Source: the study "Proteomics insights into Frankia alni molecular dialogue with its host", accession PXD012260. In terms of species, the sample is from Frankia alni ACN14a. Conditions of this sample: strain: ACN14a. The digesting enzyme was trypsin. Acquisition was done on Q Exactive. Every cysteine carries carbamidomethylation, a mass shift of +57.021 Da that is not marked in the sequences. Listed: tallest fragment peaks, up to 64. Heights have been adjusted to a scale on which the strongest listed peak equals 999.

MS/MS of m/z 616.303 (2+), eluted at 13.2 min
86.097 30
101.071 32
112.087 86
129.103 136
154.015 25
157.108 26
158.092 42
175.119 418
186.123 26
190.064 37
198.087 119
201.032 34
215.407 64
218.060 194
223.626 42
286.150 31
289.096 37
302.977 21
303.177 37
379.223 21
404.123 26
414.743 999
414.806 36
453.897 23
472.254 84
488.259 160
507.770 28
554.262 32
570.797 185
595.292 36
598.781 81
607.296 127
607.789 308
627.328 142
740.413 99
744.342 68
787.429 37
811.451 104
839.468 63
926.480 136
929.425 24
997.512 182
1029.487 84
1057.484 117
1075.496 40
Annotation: y1 = 175.119 | y3 = 303.177 | y5 = 488.259 | y7++ = 379.223 | y8++ = 414.743 | y9++ = 472.254 | y10++ = 507.770 | b2 = 218.060 | b3 = 289.096 | b4 = 404.123 | b7 = 744.342 | b9 = 929.425 | b11 = 1057.484 | y1-H2O = 157.108 | y1-NH3 = 158.092 | y3-NH3 = 286.150 | y6-NH3 = 627.328 | y7-NH3 = 740.413 | y8-NH3 = 811.451 | y9-NH3 = 926.480 | y10-NH3 = 997.512 | a2 = 190.064 | a11 = 1029.487 | precursor-H2O++ = 607.296 | precursor-NH3++ = 607.789 | L/I immonium = 86.097 | Q immonium = 101.071 | R-NH3 immonium = 112.087
Best candidate: GCADALRGQGAR (99%)
Modified residues: only the fixed ones
Theoretical neutral mass: 1230.5888 Da
Cleavages seen: 7 of 11
Taxon: Frankia alni
Order not shown by the fragments: G1-C2, L6-R7, G8-Q9, G10-A11